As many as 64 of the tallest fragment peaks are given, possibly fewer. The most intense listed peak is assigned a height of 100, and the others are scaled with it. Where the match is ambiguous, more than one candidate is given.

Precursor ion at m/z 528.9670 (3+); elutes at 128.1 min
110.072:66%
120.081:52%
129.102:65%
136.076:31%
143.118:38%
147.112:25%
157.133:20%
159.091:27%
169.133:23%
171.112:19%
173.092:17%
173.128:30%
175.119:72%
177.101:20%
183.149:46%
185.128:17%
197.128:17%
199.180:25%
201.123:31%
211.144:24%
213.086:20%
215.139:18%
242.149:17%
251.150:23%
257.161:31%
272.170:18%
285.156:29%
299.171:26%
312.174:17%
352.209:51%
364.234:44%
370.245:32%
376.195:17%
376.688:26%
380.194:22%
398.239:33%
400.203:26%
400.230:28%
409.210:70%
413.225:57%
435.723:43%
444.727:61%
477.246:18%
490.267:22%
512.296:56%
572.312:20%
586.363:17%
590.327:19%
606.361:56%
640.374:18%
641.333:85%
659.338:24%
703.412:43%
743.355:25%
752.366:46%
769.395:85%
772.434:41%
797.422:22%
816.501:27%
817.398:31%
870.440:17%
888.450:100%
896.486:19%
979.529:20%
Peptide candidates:
- ILHLEPIQEVTHR, 99%
Modifications: none
Error: +0.5 ppm
Intensity explained: 39%
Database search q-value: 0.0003
Precursor neutral mass: 1583.879 Da
Cleavage: one end was not made by the enzyme
Fragment annotation: 175.119 -> y1; 312.174 -> y2; 413.225 -> y3; 512.296 -> y4; 641.333 -> y5; 769.395 -> y6; 979.529 -> y8; 490.267 -> y8++; 364.234 -> b3; 606.361 -> b5; 703.412 -> b6; 352.209 -> b6++; 816.501 -> b7; 752.366 -> y6-NH3; 376.195 -> y6-H2O++; 376.688 -> y6-NH3++; 199.180 -> a2; 380.194 -> internal HLE; 477.246 -> internal HLEP; 110.072 -> imm(H)

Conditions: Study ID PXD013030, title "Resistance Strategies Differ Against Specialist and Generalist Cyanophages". Sample details: organism: Synechococcus; treatment: cyanophage infection. Enzymatic digestion was performed using trypsin. Instrument: Q Exactive, HCD.